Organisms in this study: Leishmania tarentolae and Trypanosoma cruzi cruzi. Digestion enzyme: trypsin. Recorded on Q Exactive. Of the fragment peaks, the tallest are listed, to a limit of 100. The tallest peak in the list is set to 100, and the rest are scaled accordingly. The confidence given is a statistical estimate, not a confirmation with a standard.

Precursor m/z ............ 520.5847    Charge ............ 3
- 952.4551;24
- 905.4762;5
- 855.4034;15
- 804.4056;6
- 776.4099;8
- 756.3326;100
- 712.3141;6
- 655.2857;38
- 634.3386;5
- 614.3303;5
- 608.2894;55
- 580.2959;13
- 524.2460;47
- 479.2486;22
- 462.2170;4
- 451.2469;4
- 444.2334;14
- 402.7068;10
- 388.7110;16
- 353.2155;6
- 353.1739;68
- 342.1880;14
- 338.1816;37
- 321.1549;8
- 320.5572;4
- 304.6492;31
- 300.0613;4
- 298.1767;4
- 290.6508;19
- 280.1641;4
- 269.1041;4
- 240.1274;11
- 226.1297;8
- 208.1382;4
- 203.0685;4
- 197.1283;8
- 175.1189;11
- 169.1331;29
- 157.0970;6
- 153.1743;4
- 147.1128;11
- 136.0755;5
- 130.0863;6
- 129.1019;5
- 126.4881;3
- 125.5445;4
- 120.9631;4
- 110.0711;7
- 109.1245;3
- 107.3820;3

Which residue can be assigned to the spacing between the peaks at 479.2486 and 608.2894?
The two peaks differ by 129.0408; this matches glutamate (E), residue mass 129.0426.

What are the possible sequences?
GQRHEPVTMGEYR
Estimated probability: 99%
Runners-up: none

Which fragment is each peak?
imm. H 110.0711, imm. Y 136.0755, int. PV-28 169.1331, y1 175.1189, int. PV 197.1283, b4(2+) 240.1274, int. PVT-18 280.1641, int. PVT 298.1767, b5(2+) 304.6492, y2-17 321.1549, y2 338.1816, b3 342.1880, b6(2+) 353.1739, b7(2+) 402.7068, b4-17 462.2170, b4 479.2486, y4 524.2460, a5 580.2959, b5 608.2894, y5 655.2857, y6 756.3326, b7 804.4056, y7 855.4034, y8 952.4551

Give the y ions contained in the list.
y1, y2, y4, y5, y6, y7 and y8.